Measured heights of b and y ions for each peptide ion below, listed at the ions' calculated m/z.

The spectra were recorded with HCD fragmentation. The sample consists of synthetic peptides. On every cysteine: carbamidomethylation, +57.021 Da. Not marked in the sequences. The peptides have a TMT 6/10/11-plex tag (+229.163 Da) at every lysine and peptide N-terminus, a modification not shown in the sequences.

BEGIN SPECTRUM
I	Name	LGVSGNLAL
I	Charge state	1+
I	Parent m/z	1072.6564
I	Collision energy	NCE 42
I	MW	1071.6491
idx	Ion m/z	height	Ion
1	343.254	53.0	b_1
2	400.276	100.0	b_2
3	499.344	37.0	b_3
4	586.376	19.0	b_4
5	643.398	16.0	b_5
6	757.441	38.0	b_6
7	870.525	3.0	b_7
END SPECTRUM

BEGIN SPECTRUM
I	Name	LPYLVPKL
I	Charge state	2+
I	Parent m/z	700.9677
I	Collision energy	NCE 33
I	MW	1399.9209
idx	Ion m/z	height	Ion
1	343.254	100.0	b_1
2	440.307	2.0	b_2
3	489.360	2.0	y_2
4	529.844	4.0	y_7++
5	586.413	77.0	y_3
6	603.370	4.0	b_3
7	635.420	8.0	b_7++
8	685.481	14.0	y_4
9	716.454	12.0	b_4
10	798.565	5.0	y_5
11	815.523	21.0	b_5
12	961.628	3.0	y_6
13	1058.681	63.0	y_7
END SPECTRUM

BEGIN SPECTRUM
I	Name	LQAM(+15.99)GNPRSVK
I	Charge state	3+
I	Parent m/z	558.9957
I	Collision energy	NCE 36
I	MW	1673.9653
idx	Ion m/z	height	Ion
1	343.254	62.9	b_1
2	376.276	64.9	y_1
3	408.269	49.5	y_5++
4	465.290	13.4	y_6++
5	471.313	45.4	b_2
6	475.344	36.1	y_2
7	493.801	57.7	y_7++
8	542.350	58.7	b_3
9	562.376	100.0	y_3
10	602.837	10.3	y_9++
11	666.866	21.7	y_10++
12	689.385	11.3	b_4
13	746.407	10.3	b_5
14	860.450	24.7	b_6
15	986.594	5.2	y_7
16	1113.604	6.2	b_8
END SPECTRUM

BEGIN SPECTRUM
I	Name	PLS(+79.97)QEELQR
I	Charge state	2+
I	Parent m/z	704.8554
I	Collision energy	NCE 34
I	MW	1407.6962
idx	Ion m/z	height	Ion
1	175.119	100.0	y_1
2	303.178	15.0	y_2
3	327.223	4.0	b_1
4	416.262	62.0	y_3
5	440.307	46.0	b_2
6	545.304	39.0	y_4
7	674.347	14.0	y_5
8	802.405	26.0	y_6
9	864.407	5.0	b_5
10	969.404	2.0	y_7
11	993.449	9.0	b_6
12	1106.533	3.0	b_7
13	1234.592	2.0	b_8
END SPECTRUM

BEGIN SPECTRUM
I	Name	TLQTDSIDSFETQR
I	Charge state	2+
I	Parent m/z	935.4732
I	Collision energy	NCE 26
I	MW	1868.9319
idx	Ion m/z	height	Ion
1	175.119	20.0	y_1
2	303.178	3.0	y_2
3	331.218	29.0	b_1
4	404.225	26.0	y_3
5	444.302	26.0	b_2
6	533.268	4.0	y_4
7	572.361	26.0	b_3
8	673.408	9.0	b_4
9	680.336	3.0	y_5
10	767.368	100.0	y_6
11	788.435	65.0	b_5
12	875.467	8.0	b_6
13	882.395	10.0	y_7
14	988.551	11.0	b_7
15	995.479	4.0	y_8
16	1082.511	50.0	y_9
17	1103.578	67.0	b_8
18	1190.610	5.0	b_9
19	1197.538	8.0	y_10
20	1298.586	15.0	y_11
21	1337.679	4.0	b_10
22	1426.645	12.0	y_12
23	1466.721	14.0	b_11
24	1539.729	11.0	y_13
25	1695.828	4.0	b_13
END SPECTRUM